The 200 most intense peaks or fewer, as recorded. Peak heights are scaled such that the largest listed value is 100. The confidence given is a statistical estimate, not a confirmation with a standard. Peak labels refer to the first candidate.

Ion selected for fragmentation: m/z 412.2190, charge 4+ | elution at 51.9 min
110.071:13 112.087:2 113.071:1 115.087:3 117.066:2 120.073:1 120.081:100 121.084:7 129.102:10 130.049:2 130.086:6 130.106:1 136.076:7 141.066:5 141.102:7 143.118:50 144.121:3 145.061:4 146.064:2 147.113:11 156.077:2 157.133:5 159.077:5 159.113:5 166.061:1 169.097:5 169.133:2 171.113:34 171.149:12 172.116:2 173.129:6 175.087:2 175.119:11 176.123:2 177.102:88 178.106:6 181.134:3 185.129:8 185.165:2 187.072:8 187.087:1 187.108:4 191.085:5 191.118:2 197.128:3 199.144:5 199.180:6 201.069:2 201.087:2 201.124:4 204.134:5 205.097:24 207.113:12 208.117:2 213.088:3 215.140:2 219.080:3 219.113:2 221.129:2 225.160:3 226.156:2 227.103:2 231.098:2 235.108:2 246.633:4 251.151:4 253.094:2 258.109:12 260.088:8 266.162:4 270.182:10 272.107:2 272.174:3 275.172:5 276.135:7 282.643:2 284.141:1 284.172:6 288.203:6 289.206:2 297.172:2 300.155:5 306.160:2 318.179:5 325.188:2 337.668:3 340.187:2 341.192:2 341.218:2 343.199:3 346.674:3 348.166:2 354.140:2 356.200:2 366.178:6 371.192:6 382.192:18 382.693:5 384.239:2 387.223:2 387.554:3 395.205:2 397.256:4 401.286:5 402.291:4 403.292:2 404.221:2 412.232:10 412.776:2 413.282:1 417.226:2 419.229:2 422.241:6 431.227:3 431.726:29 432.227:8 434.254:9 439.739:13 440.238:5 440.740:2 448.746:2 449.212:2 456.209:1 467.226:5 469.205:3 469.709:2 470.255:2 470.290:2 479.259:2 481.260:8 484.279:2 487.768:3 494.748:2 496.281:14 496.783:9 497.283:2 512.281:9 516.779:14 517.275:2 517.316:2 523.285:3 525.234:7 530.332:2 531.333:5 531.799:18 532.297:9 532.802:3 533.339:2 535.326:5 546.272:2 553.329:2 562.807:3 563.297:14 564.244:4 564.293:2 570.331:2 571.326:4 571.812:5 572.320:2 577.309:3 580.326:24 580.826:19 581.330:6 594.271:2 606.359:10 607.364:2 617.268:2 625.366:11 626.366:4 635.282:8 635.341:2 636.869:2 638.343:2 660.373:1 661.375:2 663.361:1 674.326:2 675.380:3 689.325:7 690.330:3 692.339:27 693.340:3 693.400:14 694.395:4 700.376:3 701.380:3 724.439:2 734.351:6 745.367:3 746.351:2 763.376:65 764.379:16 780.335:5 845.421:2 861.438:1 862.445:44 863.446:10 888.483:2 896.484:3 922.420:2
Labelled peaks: 147.113 (y1) | 284.172 (y2) | 397.256 (y3) | 512.281 (y4) | 625.366 (y5) | 724.439 (y6) | 896.484 (y8) | 448.746 (y8(2+)) | 366.178 (b3) | 467.226 (b4) | 282.643 (b5(2+)) | 922.420 (b9) | 129.102 (y1-H2O) | 130.086 (y1-NH3) | 266.162 (y2-H2O) | 439.739 (y8-H2O(2+)) | 700.376 (y13-H2O(2+)) | 348.166 (b3-H2O) | 449.212 (b4-H2O) | 546.272 (b5-H2O) | 201.124 (a2) | 110.071 (imm H) | 130.106 (y1-H2O 13C) | 440.238 (y8-H2O(2+) 13C) | 440.740 (y8-H2O(2+) 13C2) | 626.366 (y5 13C)
Interpretation: LDHTPVSGDVLDIHK
P(correct): 90%
Alternative assignments: -
Mods: none; Molecular formula: C72H116N20O24; Calculated monoisotopic mass: 1644.8471 Da; Error: -0.1 ppm; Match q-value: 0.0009; Protein match: Ribonuclease J (rnj, A0A857DLL4); Protein positions: 164-178; Taxon: Dehalobacter restrictus; Stretches of unproven order: L1-H3, V6-S7, G8-D9
Probably co-isolated: ADALIPALAQNHRPR/4 at m/z 411.48, with 175.119 (y1) | 187.072 (b2) | 258.109 (b3) | 272.174 (y2) | 371.192 (b4) | 484.279 (b5) | 581.330 (b6)

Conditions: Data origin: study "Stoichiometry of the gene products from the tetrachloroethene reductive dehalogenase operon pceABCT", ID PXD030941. This one is from Dehalobacter restrictus. enzyme=trypsin. Instrument: Orbitrap Exploris 480 (fragmentation by HCD).